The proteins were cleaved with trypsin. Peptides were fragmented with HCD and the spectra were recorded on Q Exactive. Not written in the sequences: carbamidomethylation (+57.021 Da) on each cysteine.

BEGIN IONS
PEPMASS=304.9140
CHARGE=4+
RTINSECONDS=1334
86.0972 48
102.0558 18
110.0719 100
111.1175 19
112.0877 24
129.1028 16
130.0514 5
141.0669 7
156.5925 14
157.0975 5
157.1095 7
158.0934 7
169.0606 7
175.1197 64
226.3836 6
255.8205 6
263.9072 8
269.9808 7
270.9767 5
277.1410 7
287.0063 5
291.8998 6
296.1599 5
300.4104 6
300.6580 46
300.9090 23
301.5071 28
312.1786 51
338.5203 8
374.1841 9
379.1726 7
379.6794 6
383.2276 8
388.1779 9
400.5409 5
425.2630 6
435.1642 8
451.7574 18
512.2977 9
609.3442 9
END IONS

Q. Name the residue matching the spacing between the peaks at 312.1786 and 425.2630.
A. The step is 113.0844; leucine or isoleucine (L/I) has residue mass 113.0841 and matches it.

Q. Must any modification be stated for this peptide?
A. Modifications to report: none.

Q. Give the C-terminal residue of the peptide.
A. R = arginine.

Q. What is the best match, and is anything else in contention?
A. QGEHRPSLHR - very high, 99%

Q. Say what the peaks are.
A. 175.1197 -> y(1) +R | 312.1786 -> y(2) +H | 156.5925 -> y(2)++ | 425.2630 -> y(3) +L | 512.2977 -> y(4) +S | 609.3442 -> y(5) +P | 383.2276 -> y(6)++ +R | 255.8205 -> y(6)+++ | 451.7574 -> y(7)++ +H | 301.5071 -> y(7)+++ | 226.3836 -> y(7)++++ | 157.1095 -> y(1)-H2O | 169.0606 -> b(2)-NH3 | 435.1642 -> b(4)-NH3 | 388.1779 -> b(7)-NH3++ | 158.0934 -> a(2) | 300.4104 -> parent-H2O++++ | 300.6580 -> parent-NH3++++ | 86.0972 -> Imm-L/I | 102.0558 -> Imm-E | 110.0719 -> Imm-H | 112.0877 -> Imm-R-NH3 | 300.9090 -> parent-NH3++++ iso1